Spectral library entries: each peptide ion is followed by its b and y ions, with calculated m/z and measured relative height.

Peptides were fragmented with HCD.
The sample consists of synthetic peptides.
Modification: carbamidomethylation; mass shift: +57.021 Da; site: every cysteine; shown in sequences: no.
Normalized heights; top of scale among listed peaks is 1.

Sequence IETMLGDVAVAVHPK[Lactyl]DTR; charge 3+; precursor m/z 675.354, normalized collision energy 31
175.119 (0.13) "y1"
243.134 (0.87) "b2"
276.167 (1.00) "y2"
344.182 (0.45) "b3"
344.685 (0.02) "y5 2+"
391.194 (0.05) "y3"
413.214 (0.21) "y6 2+"
462.749 (0.03) "y7 2+"
475.222 (0.12) "b4"
498.267 (0.09) "y8 2+"
547.801 (0.12) "y9 2+"
583.320 (0.23) "y10 2+"
588.306 (0.04) "b5"
591.310 (0.02) "y4"
632.854 (0.13) "y11 2+"
645.328 (0.01) "b6"
688.362 (0.80) "y5"
690.367 (0.18) "y12 2+"
718.878 (0.49) "y13 2+"
760.355 (0.01) "b7"
775.420 (0.33) "y14 2+"
817.435 (0.01) "b15 2+"
825.421 (0.67) "y6"
840.941 (0.03) "y15 2+"
859.423 (0.02) "b8"
891.464 (0.16) "y16 2+"
924.490 (0.24) "y7"
955.986 (0.02) "y17 2+"
995.527 (0.47) "y8"
1094.595 (0.32) "y9"
1100.566 (0.01) "b11"
1165.632 (0.24) "y10"
1264.701 (0.03) "y11"
1379.728 (0.02) "y12"
1436.749 (0.07) "y13"
1549.833 (0.01) "y14"

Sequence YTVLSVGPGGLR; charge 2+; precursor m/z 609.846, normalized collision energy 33
175.119 (0.09) "y1"
265.118 (0.23) "b2"
278.664 (0.01) "y6 2+"
288.203 (0.01) "y2"
328.198 (0.01) "y7 2+"
345.224 (0.01) "y3"
364.187 (0.08) "b3"
402.246 (0.02) "y4"
477.271 (0.02) "b4"
499.299 (0.22) "y5"
556.320 (0.67) "y6"
564.303 (0.01) "b5"
655.389 (0.35) "y7"
742.421 (1.00) "y8"
855.505 (0.75) "y9"
954.573 (0.37) "y10"
1055.621 (0.07) "y11"

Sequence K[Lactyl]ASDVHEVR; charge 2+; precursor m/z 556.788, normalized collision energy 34
175.119 (0.22) "y1"
274.187 (0.25) "y2"
540.289 (0.25) "y4"
639.357 (0.32) "y5"
754.384 (0.23) "y6"
841.416 (1.00) "y7"
912.453 (0.55) "y8"

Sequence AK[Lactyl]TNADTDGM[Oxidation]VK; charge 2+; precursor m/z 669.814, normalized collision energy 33
147.113 (0.12) "y1"
246.181 (0.08) "y2"
272.160 (0.85) "b2"
373.208 (0.28) "b3"
450.238 (0.32) "y4"
558.288 (0.07) "b5"
565.265 (0.11) "y5"
634.295 (0.04) "y11 2+"
666.313 (0.25) "y6"
781.340 (0.30) "y7"
852.377 (0.29) "y8"
966.420 (0.40) "y9"
1067.467 (1.00) "y10"

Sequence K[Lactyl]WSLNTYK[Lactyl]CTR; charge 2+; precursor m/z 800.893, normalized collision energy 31
175.119 (0.79) "y1"
387.203 (1.00) "b2"
474.235 (0.64) "b3"
483.240 (0.08) "b7 2+"
607.795 (0.09) "y9 2+"
701.362 (0.03) "b5"
802.409 (0.01) "b6"
1325.620 (0.02) "b9"

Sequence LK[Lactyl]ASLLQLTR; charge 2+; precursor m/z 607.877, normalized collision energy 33
175.119 (0.08) "y1"
276.167 (0.03) "y2"
314.207 (0.22) "b2"
385.245 (0.09) "b3"
389.251 (0.04) "y3"
472.277 (0.01) "b4"
517.309 (0.06) "y4"
551.335 (0.04) "y9 2+"
585.361 (0.01) "b5"
630.393 (0.11) "y5"
743.477 (0.08) "y6"
830.509 (0.34) "y7"
901.547 (1.00) "y8"
1101.663 (0.08) "y9"